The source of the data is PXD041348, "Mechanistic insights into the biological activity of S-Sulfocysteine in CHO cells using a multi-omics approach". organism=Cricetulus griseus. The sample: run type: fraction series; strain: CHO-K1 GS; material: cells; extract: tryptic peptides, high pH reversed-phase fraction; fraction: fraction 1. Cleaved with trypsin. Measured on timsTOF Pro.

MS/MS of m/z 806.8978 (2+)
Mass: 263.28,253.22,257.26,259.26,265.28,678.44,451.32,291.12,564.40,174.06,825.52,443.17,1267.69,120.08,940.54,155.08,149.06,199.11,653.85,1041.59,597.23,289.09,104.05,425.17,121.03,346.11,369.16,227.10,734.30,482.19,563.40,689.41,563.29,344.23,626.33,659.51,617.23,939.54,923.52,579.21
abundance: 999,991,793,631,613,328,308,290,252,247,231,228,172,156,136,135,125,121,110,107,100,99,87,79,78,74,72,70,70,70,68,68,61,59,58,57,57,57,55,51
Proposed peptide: [Acetyl]-MDGPETDFNLK[TMTpro]
P(correct): 99%
Alternatives: none
Modified residues: acetylation on the N-terminus and a TMTpro tag on K11 | Formula: C64[13C]7H110N14[15N]2O24S | Precursor error: +2.2 ppm | Intensity explained: 28% | Bond coverage: 9 of 10 | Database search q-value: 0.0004 | Species: Cricetulus griseus
Identified fragments:
y3	678.44
y1	451.32
y2	564.40
b1	174.06
y4	825.52
y8	1267.69
Imm-F	120.08
y5	940.54
y9-H2O++	653.85
y6	1041.59
b2	289.09
Imm-M	104.05
b3	346.11
y5-NH3	923.52